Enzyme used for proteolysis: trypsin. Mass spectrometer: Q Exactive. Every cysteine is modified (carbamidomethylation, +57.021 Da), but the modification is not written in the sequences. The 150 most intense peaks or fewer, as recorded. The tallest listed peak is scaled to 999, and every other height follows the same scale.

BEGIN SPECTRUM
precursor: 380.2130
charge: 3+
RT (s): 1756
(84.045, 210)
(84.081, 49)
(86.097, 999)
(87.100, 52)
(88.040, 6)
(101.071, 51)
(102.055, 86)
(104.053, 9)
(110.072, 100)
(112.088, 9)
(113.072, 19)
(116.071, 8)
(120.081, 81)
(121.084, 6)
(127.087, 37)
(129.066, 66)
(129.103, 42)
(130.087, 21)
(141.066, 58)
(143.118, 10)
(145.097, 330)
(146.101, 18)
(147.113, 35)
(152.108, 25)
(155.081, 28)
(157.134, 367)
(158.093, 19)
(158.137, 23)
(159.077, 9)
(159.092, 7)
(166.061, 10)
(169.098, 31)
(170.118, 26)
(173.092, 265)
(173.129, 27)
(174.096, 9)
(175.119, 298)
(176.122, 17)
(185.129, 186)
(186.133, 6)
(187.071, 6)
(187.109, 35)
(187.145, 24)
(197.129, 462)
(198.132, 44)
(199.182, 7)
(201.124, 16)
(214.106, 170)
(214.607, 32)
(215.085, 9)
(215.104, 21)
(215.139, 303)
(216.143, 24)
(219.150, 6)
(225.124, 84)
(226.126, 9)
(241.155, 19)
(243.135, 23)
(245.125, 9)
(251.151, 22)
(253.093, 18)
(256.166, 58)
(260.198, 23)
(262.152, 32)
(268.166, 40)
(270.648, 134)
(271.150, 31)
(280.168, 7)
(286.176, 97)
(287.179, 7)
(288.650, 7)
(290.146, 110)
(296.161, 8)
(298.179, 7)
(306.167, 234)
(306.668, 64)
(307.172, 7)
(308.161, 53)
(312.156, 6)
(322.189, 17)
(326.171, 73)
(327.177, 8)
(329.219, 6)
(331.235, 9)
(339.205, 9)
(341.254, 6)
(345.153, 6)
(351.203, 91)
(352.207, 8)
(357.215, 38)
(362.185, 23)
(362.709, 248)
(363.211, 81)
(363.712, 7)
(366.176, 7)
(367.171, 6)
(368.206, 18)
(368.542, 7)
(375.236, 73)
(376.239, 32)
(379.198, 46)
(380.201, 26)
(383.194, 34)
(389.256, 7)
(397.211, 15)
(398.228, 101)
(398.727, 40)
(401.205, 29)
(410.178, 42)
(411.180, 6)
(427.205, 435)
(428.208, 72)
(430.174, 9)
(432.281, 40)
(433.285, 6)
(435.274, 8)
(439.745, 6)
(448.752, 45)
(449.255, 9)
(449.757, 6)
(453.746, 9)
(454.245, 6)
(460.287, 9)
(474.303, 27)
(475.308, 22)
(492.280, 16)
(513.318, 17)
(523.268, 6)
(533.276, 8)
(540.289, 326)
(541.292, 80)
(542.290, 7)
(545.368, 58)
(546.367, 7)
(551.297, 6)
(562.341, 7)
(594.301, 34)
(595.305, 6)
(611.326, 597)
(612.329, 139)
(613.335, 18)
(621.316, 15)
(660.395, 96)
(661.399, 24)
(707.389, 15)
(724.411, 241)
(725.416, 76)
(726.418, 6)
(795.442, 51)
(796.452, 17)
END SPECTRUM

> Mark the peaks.
175.12 y1
540.29 y4
270.65 y4^2
611.33 y5
306.17 y5^2
724.41 y6
362.71 y6^2
795.44 y7
398.23 y7^2
448.75 y8^2
243.14 b2
158.09 y1-17
523.27 y4-17
594.30 y5-17
707.39 y6-17
439.75 y8-18^2
225.12 b2-18
326.17 b3-18
397.21 b4-18
102.06 a1
215.14 a2
145.10 internal-TA-28
155.08 internal-TA-18
157.13 internal-AL-28
173.09 internal-TA
185.13 internal-AL
256.17 internal-ALA
268.17 internal-LTA-18
286.18 internal-LTA
357.22 internal-TALA
366.18 internal-VHE
84.05 imm(E-18)
86.10 imm(L/I)
110.07 imm(H)
112.09 imm(R-17)
87.10 imm(L/I)+i
146.10 internal-TA-28+i
158.14 internal-AL-28+i
174.10 internal-TA+i
176.12 y1+i
186.13 internal-AL+i
216.14 a2+i
226.13 b2-18+i
271.15 y4^2+i
287.18 internal-LTA+i
306.67 y5^2+i
307.17 y5^2+2i
327.18 b3-18+i
363.21 y6^2+i
363.71 y6^2+2i
398.73 y7^2+i
449.26 y8^2+i
449.76 y8^2+2i
541.29 y4+i
595.31 y5-17+i
612.33 y5+i
613.34 y5+2i
725.42 y6+i
726.42 y6+2i
796.45 y7+i

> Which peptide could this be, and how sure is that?
ELTALAVHER, very high, 99%